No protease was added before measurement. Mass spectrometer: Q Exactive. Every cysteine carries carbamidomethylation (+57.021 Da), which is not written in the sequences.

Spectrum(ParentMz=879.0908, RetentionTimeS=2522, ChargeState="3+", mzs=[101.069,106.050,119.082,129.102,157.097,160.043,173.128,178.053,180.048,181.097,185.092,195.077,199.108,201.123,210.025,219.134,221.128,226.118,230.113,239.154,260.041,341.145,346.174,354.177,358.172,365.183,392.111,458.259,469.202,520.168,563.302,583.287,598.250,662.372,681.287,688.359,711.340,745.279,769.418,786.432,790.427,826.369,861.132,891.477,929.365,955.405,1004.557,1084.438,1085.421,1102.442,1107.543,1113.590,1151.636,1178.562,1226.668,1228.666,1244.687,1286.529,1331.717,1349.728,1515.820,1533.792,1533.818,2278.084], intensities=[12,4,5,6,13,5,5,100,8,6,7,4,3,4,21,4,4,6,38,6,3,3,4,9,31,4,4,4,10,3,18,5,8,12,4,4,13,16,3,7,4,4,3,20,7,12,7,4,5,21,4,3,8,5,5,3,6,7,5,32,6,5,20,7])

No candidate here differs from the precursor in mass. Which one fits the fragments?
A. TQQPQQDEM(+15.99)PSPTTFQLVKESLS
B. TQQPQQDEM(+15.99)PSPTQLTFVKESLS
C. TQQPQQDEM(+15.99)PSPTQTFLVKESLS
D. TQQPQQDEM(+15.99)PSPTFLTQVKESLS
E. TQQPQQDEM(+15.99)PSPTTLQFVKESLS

Answer: D

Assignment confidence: secure
Peak identities:
* 230.113 = b2
* 1349.728 = y12
* 358.172 = b3
* 1102.442 = b9
* 1533.818 = y14
* 891.477 = y8
* 563.302 = y5
* 745.279 = internal-PQQDEM(+15.99)
* 157.097 = internal-PS-CO
* 711.340 = b6
* 955.405 = b8
* 101.069 = immonium Q
* 662.372 = y6
* 469.202 = internal-PQQD
* 354.177 = internal-QQP
* 1151.636 = y10
* 598.250 = internal-PQQDE
* 185.092 = internal-PS
* 1004.557 = y9
* 1286.529 = b11
* 2278.084 = y20
* 226.118 = internal-QP
* 181.097 = internal-PT-H2O
* 583.287 = b5
* 1085.421 = b9-NH3
* 1331.717 = y12-H2O
* 1084.438 = b9-H2O
* 826.369 = b7
* 201.123 = y2-H2O
* 790.427 = y7
* 392.111 = internal-DEM(+15.99)
* 346.174 = internal-PTF
* 458.259 = internal-KESL
* 219.134 = y2
* 106.050 = y1
* 341.145 = b3-NH3
* 520.168 = internal-QDEM(+15.99)
* 199.108 = internal-PT